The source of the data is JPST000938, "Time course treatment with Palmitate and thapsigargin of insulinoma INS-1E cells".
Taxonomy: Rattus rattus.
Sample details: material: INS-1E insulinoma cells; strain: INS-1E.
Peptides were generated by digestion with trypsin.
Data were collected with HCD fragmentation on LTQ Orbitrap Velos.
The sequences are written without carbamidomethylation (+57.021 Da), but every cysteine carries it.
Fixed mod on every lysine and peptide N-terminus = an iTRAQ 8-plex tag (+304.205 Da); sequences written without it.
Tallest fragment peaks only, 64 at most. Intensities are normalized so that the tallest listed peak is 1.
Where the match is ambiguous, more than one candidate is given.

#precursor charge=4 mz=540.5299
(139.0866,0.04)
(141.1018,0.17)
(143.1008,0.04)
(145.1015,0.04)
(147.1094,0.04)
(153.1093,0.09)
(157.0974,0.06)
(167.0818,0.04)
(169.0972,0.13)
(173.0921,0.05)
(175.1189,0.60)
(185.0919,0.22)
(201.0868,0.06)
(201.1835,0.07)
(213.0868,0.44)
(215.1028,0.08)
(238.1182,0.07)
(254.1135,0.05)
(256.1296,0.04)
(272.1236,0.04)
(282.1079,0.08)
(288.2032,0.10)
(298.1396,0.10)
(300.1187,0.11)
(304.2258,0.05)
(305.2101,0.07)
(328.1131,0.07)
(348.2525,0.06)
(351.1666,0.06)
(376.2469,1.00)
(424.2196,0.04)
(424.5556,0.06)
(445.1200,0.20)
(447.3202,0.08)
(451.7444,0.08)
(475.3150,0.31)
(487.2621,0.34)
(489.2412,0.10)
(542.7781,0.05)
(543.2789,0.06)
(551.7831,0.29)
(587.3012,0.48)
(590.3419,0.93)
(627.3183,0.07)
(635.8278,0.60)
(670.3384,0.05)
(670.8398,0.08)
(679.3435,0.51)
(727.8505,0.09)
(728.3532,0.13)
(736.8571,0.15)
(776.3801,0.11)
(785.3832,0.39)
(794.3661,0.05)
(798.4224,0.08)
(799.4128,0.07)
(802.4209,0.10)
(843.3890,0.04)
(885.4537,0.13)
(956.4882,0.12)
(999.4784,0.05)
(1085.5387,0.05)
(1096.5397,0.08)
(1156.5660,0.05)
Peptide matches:
- AVDPDSPAEASGLRAQDR (confidence 0.99)
PTMs: only the fixed ones; Chemical formula: C82[13C]7H147N28[15N]O33; Monoisotopic mass: 2158.0921 Da; Precursor mass error: -0.8 ppm; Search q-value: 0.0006; Protein: Na(+)/H(+) exchange regulatory cofactor NHE-RF1 (Nherf1, Q9JJ19); Observed mass: 2158.090 Da; Stretches of unproven order: S11-R14, A15-D17
Matched peaks:
(139.0866,0.04) = unknown
(141.1018,0.17) = int PA-CO
(143.1008,0.04) = unknown
(145.1015,0.04) = unknown
(147.1094,0.04) = unknown
(153.1093,0.09) = unknown
(157.0974,0.06) = int SP-CO
(167.0818,0.04) = int SP-H2O
(169.0972,0.13) = int PA
(173.0921,0.05) = int AE-CO
(175.1189,0.60) = y1
(185.0919,0.22) = int SP
(201.0868,0.06) = int AE
(201.1835,0.07) = unknown
(213.0868,0.44) = int DP
(215.1028,0.08) = int VD
(238.1182,0.07) = int SPA-H2O
(254.1135,0.05) = int AEA-H2O
(256.1296,0.04) = int SPA
(272.1236,0.04) = int AEA
(282.1079,0.08) = int PDS-H2O
(288.2032,0.10) = unknown
(298.1396,0.10) = int PAE
(300.1187,0.11) = int PDS
(304.2258,0.05) = unknown
(305.2101,0.07) = intact tag
(328.1131,0.07) = int DPD
(348.2525,0.06) = a1
(351.1666,0.06) = unknown
(376.2469,1.00) = b1
(424.2196,0.04) = y12+++
(424.5556,0.06) = y12+++ 13C
(445.1200,0.20) = unknown
(447.3202,0.08) = a2
(451.7444,0.08) = y8++
(475.3150,0.31) = b2
(487.2621,0.34) = y9++
(489.2412,0.10) = y4
(542.7781,0.05) = y10-H2O++
(543.2789,0.06) = y10-H2O++ 13C
(551.7831,0.29) = y10++
(587.3012,0.48) = y11++
(590.3419,0.93) = b3
(627.3183,0.07) = unknown
(635.8278,0.60) = y12++
(670.3384,0.05) = y13-H2O++
(670.8398,0.08) = y13-H2O++ 13C
(679.3435,0.51) = y13++
(727.8505,0.09) = y14-H2O++
(728.3532,0.13) = y14-H2O++ 13C
(736.8571,0.15) = y14++
(776.3801,0.11) = y15-H2O++
(785.3832,0.39) = y15++
(794.3661,0.05) = unknown
(798.4224,0.08) = y7-NH3
(799.4128,0.07) = y7-NH3 13C
(802.4209,0.10) = b5
(843.3890,0.04) = unknown
(885.4537,0.13) = y8-NH3
(956.4882,0.12) = y9-NH3
(999.4784,0.05) = unknown
(1085.5387,0.05) = y10-NH3
(1096.5397,0.08) = unknown
(1156.5660,0.05) = y11-NH3